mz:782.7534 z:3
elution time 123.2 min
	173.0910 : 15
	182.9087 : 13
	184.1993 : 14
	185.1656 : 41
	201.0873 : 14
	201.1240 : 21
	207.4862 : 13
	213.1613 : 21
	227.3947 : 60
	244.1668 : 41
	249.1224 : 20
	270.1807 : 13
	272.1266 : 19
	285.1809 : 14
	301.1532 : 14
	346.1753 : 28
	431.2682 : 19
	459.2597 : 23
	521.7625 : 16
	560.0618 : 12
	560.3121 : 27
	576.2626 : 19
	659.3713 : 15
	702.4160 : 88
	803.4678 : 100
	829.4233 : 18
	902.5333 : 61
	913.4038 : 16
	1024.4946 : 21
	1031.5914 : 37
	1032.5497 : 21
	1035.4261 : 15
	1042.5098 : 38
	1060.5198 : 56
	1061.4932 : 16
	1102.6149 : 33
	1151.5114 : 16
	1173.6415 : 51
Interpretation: LVGSIEETSSGIAAEVTPTFLPK 99%
Modified residues: none | Formula: C105H172N24O36 | Calculated mass: 2345.2366 Da | Precursor error: +0.8 ppm | Matched intensity: 68% | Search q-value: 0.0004 | Source protein: Homoserine dehydrogenase (hom, A0A0H2ZNU7) | Organism: Streptococcus pneumoniae | Measured neutral mass: 2345.238 Da | Order not fixed by the main ion series: L1-V2, S4-T8, S9-G11, P18-L21, P22-K23
What each peak is: 173.09 -> AE-CO internal, 185.17 -> a2, 201.09 -> AE internal, 201.12 -> SI internal, 213.16 -> b2, 244.17 -> y2, 249.12 -> TF internal, 270.18 -> b3, 272.13 -> AAE internal, 346.18 -> PTF internal, 459.26 -> PTFL internal, 702.42 -> y6, 803.47 -> y7, 829.42 -> b8, 902.53 -> y8, 1031.59 -> y9, 1042.51 -> b11-H2O, 1060.52 -> b11, 1102.61 -> y10, 1173.64 -> y11

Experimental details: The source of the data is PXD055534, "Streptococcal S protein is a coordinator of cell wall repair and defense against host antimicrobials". The specimen is from Streptococcus pneumoniae D39. Sample details: strain: D39; material: cell lysate; medium: C+Y medium; time: exponential phase (OD600 0.2); extract: GFP-Trap pull-down. The proteins underwent trypsin digestion. MS instrument: Orbitrap Exploris 480.